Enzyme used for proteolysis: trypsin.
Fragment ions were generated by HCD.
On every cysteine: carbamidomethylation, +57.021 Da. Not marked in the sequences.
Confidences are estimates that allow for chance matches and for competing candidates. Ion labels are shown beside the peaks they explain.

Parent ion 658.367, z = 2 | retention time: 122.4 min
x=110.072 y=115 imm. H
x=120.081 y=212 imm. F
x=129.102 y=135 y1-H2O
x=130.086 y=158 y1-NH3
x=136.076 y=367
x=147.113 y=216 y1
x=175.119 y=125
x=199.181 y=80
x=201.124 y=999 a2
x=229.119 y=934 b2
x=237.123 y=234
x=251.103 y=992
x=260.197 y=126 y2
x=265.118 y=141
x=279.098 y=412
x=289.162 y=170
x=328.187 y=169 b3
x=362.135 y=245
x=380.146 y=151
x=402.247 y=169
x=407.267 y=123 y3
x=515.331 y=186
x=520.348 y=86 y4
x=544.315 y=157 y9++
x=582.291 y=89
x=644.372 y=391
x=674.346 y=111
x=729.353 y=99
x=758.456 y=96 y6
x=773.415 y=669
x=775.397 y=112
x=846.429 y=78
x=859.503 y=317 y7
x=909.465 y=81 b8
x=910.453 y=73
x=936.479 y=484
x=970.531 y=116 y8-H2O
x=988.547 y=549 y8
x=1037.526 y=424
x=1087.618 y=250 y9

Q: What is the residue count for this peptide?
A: Residues: 11.

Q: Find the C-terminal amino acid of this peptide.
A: Lysine, K.

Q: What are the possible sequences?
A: DLVETTHLFLK, 99%